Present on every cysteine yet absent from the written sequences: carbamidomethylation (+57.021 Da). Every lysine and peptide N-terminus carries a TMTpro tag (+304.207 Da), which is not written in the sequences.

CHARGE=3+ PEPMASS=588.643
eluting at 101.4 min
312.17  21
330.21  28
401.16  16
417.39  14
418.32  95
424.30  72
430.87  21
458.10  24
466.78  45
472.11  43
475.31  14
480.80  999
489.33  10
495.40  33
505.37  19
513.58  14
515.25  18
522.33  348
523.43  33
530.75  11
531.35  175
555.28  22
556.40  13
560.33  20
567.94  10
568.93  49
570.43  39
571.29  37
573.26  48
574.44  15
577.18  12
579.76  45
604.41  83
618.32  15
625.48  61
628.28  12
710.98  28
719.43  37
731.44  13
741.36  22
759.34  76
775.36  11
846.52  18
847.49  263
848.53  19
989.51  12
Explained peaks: 418.32: b1 +L; 495.40: b6++; 568.93: b7++ +F; 625.48: b8++ +I; 710.98: b10++ +NG; 759.34: b11++ +P
Assignment: LAELEEFINGPNN (probable)
PTMs: only the fixed ones; Formula: C72[13C]7H123N17[15N]2O26; Explained intensity: 11%; Organism: Homo sapiens; Measured neutral mass: 1762.907 Da

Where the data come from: The sample analysed here came from Homo sapiens. Sample details: material: retina (macular punch inferior to fovea); mixed in multiplex: post-mortem interval 12 h and 18 h, 7 donors; fraction: high pH fraction 26% acetonitrile. Protease: trypsin. Spectra from Orbitrap Eclipse, fragmentation method CID. Fragment tolerance: 0.5 m/z.